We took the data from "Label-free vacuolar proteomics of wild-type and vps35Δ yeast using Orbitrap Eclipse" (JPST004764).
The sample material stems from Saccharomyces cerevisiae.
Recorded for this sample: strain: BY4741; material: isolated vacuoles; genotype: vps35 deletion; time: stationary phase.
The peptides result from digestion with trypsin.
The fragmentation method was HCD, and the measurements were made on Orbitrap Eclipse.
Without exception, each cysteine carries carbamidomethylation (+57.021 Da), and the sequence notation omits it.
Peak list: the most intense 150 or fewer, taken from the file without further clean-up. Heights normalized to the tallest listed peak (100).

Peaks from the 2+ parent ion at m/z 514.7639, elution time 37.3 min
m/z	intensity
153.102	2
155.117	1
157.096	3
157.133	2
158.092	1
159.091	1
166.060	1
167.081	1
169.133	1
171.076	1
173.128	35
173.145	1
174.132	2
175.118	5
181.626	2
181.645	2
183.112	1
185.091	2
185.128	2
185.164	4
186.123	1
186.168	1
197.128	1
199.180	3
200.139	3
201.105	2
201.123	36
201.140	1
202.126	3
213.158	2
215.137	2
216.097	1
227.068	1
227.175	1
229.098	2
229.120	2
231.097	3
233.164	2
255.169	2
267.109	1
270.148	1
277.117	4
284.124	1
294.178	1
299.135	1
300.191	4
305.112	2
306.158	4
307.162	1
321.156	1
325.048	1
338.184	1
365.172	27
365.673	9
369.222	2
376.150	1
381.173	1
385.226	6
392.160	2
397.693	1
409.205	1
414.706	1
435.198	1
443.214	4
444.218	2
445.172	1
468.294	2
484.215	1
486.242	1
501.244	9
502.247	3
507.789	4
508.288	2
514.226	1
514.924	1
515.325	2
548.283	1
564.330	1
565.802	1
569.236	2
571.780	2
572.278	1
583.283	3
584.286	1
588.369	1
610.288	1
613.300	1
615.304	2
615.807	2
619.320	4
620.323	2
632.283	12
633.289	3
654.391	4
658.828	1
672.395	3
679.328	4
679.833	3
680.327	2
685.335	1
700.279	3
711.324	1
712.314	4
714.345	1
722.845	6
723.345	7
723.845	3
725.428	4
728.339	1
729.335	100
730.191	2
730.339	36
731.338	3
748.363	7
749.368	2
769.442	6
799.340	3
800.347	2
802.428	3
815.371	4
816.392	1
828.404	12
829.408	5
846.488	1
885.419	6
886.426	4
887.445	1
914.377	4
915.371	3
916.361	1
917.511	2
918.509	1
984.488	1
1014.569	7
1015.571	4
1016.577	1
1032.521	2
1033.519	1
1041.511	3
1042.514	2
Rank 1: SLVPMYYR (99%)
Elemental formula: C48H73N11O12S | Theoretical neutral mass: 1027.5161 Da | Error: -2.8 ppm | Share of listed intensity explained: 59% | Cleavages seen: 6 of 7 | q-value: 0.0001 | Source protein: GTP-binding protein YPT10 (YPT10, P38146) | Position in protein: 74-81 | Taxon: Saccharomyces cerevisiae | Neutral mass: 1027.513 Da | Stretches of unproven order: S1-L2
Peak labels: 729.335 (y5), 201.123 (b2), 730.339 (y5 iso1), 173.128 (a2), 365.172 (y5++), 828.404 (y6), 632.283 (y4), 365.673 (y5++ iso1), 501.244 (y3), 829.408 (y6 iso1), 175.118 (y1), 300.191 (b3), 185.164 (internal LV-CO), 712.314 (y5-NH3), 633.289 (y4 iso1), 502.247 (y3 iso1), 731.338 (y5 iso2), 202.126 (b2 iso1), 201.105 (internal PM-CO), 174.132 (a2 iso1), 229.098 (internal PM), 213.158 (internal LV), 392.160 (internal PMY), 183.112 (b2-H2O), 484.215 (y3-NH3), 321.156 (y2-NH3), 414.706 (y6++), 197.128 (internal VP), 338.184 (y2), 169.133 (internal VP-CO), 186.168 (internal LV-CO iso1), 158.092 (y1-NH3)
Likely interfering peptide: IDVMCFDK (2+), giving 229.120 (b2), 409.205 (y3), 569.236 (y4), 700.279 (y5), 799.340 (y6), 914.377 (y7)